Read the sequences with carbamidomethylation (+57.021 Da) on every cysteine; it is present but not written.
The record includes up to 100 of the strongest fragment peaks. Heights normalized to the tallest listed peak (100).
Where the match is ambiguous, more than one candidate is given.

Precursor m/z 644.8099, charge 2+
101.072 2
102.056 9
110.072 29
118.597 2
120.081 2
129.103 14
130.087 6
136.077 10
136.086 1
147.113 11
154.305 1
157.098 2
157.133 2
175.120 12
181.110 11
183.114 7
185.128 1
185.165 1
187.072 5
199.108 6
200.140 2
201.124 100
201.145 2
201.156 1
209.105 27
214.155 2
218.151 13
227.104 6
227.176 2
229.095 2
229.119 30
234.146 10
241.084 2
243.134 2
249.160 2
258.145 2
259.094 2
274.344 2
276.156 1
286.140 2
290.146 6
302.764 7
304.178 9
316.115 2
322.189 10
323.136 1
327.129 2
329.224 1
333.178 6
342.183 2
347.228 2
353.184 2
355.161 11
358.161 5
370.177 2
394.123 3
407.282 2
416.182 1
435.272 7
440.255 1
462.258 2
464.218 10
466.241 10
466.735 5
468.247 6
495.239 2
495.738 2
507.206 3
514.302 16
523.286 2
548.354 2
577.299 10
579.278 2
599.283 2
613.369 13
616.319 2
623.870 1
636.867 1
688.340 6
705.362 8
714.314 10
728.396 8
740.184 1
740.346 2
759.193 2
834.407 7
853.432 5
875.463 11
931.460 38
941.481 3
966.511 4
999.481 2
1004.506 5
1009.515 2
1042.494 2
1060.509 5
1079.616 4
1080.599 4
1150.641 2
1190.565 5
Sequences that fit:
- DLEPEQLMDAK: 99%
Modifications: none
Theoretical neutral mass: 1287.6017 Da
Mass error: +2.8 ppm
Bond coverage: 9 of 10
Precursor neutral mass: 1287.605 Da
Order not fixed by the main ion series: D1-L2
Peak identities: 101.072 -> Imm-Q, 102.056 -> Imm-E, 129.103 -> y1-H2O, 130.087 -> y1-NH3, 147.113 -> y1, 187.072 -> int(DA), 199.108 -> int(EP-CO), 200.140 -> y2-H2O, 201.124 -> a2, 218.151 -> y2, 227.104 -> int(EP), 229.119 -> b2, 243.134 -> int(LE), 333.178 -> y3, 353.184 -> y6 2+, 355.161 -> int(PEQ), 358.161 -> b3, 464.218 -> y4, 468.247 -> int(PEQL), 577.299 -> y5, 688.340 -> y6-NH3, 705.362 -> y6, 714.314 -> int(PEQLMD), 834.407 -> y7, 931.460 -> y8, 1042.494 -> y9-H2O, 1060.509 -> y9
Likely co-fragmented peptide: VGEEFDVPLER/2 at m/z 645.32, with 157.098 -> b2, 175.120 -> y1, 286.140 -> b3, 514.302 -> y4, 613.369 -> y5, 728.396 -> y6, 875.463 -> y7, 1004.506 -> y8, 1190.565 -> y10

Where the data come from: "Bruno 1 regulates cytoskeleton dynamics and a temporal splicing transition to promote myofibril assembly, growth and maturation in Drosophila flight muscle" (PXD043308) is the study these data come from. The sample was obtained from Drosophila melanogaster. Dissected flight muscle (30 flies per sample) processed with iST kit (trypsin); peptides separated on 25 cm C18 nanoLC column, 100 min gradient; Q Exactive HF, data-dependent top-10 acquisition, label-free. Experimental condition: material: flight muscle. Proteins were subjected to digestion with trypsin. Instrument: Q Exactive HF (fragmentation by HCD).